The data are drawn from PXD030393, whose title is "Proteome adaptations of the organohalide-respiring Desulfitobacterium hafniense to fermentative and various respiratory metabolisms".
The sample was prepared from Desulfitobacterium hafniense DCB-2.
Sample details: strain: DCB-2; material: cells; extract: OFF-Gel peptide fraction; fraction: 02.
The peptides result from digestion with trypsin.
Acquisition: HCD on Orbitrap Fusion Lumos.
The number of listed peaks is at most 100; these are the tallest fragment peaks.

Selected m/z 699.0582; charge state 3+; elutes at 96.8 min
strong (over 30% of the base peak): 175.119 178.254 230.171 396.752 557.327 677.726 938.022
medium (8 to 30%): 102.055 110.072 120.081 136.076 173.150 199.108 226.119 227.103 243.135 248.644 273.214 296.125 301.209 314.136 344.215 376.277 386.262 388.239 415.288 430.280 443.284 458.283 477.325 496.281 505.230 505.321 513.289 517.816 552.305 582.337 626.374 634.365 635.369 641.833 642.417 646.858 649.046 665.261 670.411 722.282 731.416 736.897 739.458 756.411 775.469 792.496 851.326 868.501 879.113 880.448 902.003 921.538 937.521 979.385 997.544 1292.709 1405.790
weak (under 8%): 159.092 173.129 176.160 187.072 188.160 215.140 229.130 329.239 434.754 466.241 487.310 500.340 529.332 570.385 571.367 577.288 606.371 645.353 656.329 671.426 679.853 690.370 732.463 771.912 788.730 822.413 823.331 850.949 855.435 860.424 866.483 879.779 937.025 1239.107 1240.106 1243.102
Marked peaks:
y(1) +R	175.119
y(4) +PYK(+229.16)	792.496
y(4)^2	396.752
y(5) +E	921.538
y(6)^2 +L	517.816
y(7)^2 +E	582.337
y(8) +E	1292.709
y(8)^2	646.858
y(9) +I	1405.790
b(1) +(+229.16)-A	301.209
b(3) +M(+15.99)E	577.288
b(4) +I	690.370
y(4)-NH3	775.469
y(4)-NH3^2	388.239
b(3)-CH4SO	513.289
b(4)-CH4SO	626.374
b(5)-CH4SO	739.458
b(6)-CH4SO	868.501
b(7)-CH4SO	997.544
a(1)	273.214
p-CH4SO^3	677.726
E immonium	102.055
Y immonium	136.076
whole tag	230.171
Assignment: (+229.16)-AM(+15.99)EIIEELEPYK(+229.16)R
Reliability: 99%
Mods: a TMT 6/10/11-plex tag on the N-terminus, oxidation on M2 and a TMT 6/10/11-plex tag on K12 | Molecular formula: C88[13C]8H157N19[15N]2O28S | Calculated mass: 2094.1437 Da | Precursor mass error: +4.3 ppm | Share of listed intensity explained: 35% | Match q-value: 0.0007 | From protein: aminodeoxychorismate synthase (Dhaf_4443, B8FVP6) | Location: 639-651 | Taxon: Desulfitobacterium hafniense